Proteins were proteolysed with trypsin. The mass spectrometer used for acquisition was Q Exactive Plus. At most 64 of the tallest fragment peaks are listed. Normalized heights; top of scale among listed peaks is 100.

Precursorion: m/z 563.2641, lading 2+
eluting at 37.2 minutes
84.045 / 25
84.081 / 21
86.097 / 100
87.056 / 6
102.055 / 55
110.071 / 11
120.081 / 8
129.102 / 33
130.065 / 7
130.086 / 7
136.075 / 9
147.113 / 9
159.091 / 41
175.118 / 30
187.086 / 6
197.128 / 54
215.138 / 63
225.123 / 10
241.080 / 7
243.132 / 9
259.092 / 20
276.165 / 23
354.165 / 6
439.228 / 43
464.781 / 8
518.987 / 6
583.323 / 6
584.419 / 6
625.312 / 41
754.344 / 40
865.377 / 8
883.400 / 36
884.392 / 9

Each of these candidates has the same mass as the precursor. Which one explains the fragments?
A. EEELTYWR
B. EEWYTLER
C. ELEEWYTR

C

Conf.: 99%
Explained peaks: imm(L/I) = 86.097, a2 = 215.138, a1 = 102.055, y3 = 439.228, y4 = 625.312, imm(W) = 159.091, y5 = 754.344, y6 = 883.400, y1 = 175.118, imm(E-H2O) = 84.045, y2 = 276.165, internal-EE = 259.092, b2-H2O = 225.123, imm(Y) = 136.075, b2 = 243.132, y6-H2O = 865.377, internal-EE-H2O = 241.080, b3-H2O = 354.165